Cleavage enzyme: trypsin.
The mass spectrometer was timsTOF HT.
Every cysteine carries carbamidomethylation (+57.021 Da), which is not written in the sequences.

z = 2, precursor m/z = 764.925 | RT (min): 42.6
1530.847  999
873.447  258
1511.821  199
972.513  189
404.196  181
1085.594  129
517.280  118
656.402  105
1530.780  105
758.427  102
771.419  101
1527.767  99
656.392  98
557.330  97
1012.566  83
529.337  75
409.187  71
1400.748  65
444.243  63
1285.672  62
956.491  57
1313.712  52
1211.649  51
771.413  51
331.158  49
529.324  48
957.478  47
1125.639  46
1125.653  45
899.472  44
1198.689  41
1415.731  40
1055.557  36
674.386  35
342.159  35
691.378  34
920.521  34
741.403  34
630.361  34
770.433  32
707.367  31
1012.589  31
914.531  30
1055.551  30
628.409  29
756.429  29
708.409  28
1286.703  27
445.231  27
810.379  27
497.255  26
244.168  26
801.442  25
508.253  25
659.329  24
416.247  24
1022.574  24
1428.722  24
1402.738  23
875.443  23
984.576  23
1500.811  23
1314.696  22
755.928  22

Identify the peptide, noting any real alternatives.
KSDLLVDQIICPK (prob. 0.99)

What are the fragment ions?
y2 at 244.168 | b3 at 331.158 | y3 at 404.196 | a4 at 416.247 | b4 at 444.243 | y4 at 517.280 | a5 at 529.337 | b5 at 557.330 | y5 at 630.361 | b6 at 656.402 | y6-NH3 at 741.403 | prec-H2O^2 at 755.928 | prec-H2O^2 iso1 at 756.429 | y6 at 758.427 | b7 at 771.419 | y7 at 873.447 | b8 at 899.472 | y8 at 972.513 | a9 at 984.576 | b9 at 1012.566 | y9 at 1085.594 | b10 at 1125.653 | y10 at 1198.689 | b11 at 1285.672 | y11 at 1313.712 | y12 at 1400.748

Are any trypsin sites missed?
Number missed: 1, directly after K1.

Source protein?
Gliding motility protein (D1632_17910, A0A3M7L619), residues 907 to 919.

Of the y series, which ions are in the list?
y2, y3, y4, y5, y6, y7, y8, y9, y10, y11 and y12.

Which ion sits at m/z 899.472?
That's b8 at m/z 899.472, in other words the first 8 residues (KSDLLVDQ), charge 1+.